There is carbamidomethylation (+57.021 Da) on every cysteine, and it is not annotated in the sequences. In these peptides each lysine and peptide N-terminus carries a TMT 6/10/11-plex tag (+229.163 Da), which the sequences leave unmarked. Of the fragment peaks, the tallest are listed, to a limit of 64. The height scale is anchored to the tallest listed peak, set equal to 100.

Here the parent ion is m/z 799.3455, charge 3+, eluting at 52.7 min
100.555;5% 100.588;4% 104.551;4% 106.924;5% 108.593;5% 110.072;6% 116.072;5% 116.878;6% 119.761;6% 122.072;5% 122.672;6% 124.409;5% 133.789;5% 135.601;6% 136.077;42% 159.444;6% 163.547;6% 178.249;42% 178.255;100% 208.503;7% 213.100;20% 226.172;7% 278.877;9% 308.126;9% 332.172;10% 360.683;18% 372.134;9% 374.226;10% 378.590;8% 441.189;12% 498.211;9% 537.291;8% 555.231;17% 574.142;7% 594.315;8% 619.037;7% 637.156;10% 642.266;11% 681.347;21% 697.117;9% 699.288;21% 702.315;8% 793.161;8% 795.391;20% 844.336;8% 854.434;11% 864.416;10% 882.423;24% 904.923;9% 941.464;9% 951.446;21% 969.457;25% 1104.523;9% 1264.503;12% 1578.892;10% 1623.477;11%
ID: GSYGSGGSSYGSGGGSYGSGGGGGGHG, probability 99%
Modifications: only the fixed ones
Elemental formula: C94[13C]4H139N30[15N]O40
Monoisotopic mass: 2394.9900 Da
Intensity explained: 47%
Bond coverage: 14 of 26
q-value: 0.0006
Protein: Keratin, type II cytoskeletal 1 (KRT1, P04264)
Organism: Homo sapiens
Neutral mass: 2395.015 Da
Marked peaks: y2 = 213.100; y6 = 441.189; y7 = 498.211; y8 = 555.231; y9 = 642.266; y10 = 699.288; y17 = 1264.503; b2 = 374.226; b3 = 537.291; b4 = 594.315; b5 = 681.347; b7 = 795.391; b8 = 882.423; b9 = 969.457; y11-H2O = 844.336; b8-H2O = 864.416; b9-H2O = 951.446; a8 = 854.434; a9 = 941.464; SYG internal = 308.126; immonium H = 110.072; immonium Y = 136.077

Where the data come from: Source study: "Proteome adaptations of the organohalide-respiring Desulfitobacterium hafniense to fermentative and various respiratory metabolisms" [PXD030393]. organism=Desulfitobacterium hafniense DCB-2. The peptides come from proteins digested with trypsin. The instrument in this experiment was Orbitrap Fusion Lumos; ions were fragmented by HCD.